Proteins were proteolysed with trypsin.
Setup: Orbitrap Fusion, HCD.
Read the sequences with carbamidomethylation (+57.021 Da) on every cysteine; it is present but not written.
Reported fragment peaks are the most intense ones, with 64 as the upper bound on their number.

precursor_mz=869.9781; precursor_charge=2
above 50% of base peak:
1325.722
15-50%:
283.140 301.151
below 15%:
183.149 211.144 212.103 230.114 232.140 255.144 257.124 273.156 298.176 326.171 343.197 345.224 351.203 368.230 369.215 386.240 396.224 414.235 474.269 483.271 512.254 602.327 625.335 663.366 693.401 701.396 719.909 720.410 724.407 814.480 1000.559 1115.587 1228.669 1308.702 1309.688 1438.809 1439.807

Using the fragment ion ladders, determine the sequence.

Given a precursor m/z of 869.9781 and a charge of 2+, the neutral mass equals 1737.942 Da.

With water plus a proton (19.018) as the starting point, the y ladder from the C-terminus reads:
y2 232.140: +213.122 = a gap that could be G + R, or N + V
y3 345.224: +113.084 = L/I
y4 474.269: +129.045 = E
y5 602.327: +128.058 = Q
y6 701.396: +99.069 = V
y7 814.480: +113.084 = L/I
y8 1000.559: +186.079 = W
y9 1115.587: +115.028 = D
y10 1228.669: +113.082 = L/I
y11 1325.722: +97.053 = P
y12 1438.809: +113.087 = L/I
Difference between MH+ and the last y ion: 300.14 = a gap that could be H + Y, or N + W

b ions in order from the N-terminus, measured from a proton (1.007):
b(n) 230.114: +229.107 = a gap that could be Q + T
b(n) 301.151: +71.037 = A
b(n) 414.235: +113.084 = L/I

Result: [229.107 Da]ALPLDWLVQEL[213.122 Da], incomplete where a mass is shown. L = Leu or Ile.

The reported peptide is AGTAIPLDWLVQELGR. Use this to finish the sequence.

229.107: AGT, 229.106 by calculation
213.122: GR, 213.123 by calculation
The whole peptide comes to 1737.941 Da, against 1737.942 measured.

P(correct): 99%
Fragment ions: 232.14 y(2) | 345.22 y(3) | 474.27 y(4) | 602.33 y(5) | 701.40 y(6) | 814.48 y(7) | 1000.56 y(8) | 1115.59 y(9) | 1228.67 y(10) | 1325.72 y(11) | 663.37 y(11) 2+ | 1438.81 y(12) | 719.91 y(12) 2+ | 230.11 b(3) | 301.15 b(4) | 414.24 b(5) | 1308.70 y(11)-NH3 | 212.10 b(3)-H2O | 283.14 b(4)-H2O | 396.22 b(5)-H2O | 273.16 a(4) | 386.24 a(5) | 183.15 int. IP-CO | 211.14 int. IP | 326.17 int. PLD | 343.20 int. GTAI | 512.25 int. PLDW | 625.34 int. PLDWL | 724.41 int. PLDWLV | 720.41 y(12) 2+ isotope | 1439.81 y(12) isotope